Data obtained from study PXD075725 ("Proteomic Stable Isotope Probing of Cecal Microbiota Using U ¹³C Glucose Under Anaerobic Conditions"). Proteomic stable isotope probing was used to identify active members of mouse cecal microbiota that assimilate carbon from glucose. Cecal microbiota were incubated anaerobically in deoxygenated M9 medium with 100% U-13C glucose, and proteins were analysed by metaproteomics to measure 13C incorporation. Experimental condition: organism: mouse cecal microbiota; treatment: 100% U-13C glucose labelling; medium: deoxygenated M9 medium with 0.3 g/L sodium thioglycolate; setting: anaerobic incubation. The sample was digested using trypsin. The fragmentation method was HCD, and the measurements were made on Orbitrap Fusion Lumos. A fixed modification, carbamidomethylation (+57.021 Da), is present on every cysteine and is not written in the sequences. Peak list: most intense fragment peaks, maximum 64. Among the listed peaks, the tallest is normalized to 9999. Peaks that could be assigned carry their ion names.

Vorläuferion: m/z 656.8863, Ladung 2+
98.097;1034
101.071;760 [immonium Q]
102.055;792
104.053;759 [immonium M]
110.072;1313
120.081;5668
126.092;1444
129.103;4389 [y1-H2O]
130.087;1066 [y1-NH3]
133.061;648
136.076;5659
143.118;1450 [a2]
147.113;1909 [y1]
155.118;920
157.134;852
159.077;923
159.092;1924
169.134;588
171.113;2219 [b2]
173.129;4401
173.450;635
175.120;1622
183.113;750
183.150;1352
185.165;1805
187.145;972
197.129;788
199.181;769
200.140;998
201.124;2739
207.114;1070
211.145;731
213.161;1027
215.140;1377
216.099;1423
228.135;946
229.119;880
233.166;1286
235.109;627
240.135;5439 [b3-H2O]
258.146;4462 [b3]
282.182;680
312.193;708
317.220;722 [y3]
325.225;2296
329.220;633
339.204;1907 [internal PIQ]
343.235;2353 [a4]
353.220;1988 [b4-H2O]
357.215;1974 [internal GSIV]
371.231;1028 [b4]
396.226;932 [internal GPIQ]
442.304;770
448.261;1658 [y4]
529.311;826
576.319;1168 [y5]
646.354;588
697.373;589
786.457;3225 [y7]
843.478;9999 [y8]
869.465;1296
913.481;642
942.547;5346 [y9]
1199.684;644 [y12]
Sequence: IGSIVGPIQMGLK
How sure: 99%
Formula: C59H105N15O16S
Monoisotopic mass: 1311.7584 Da
Error: -0.3 ppm
Share of listed intensity explained: 49%
Cleavages seen: 10 of 12
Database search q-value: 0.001
Neutral mass: 1311.758 Da
Residues whose order the peaks leave open: P7-I8, G11-L12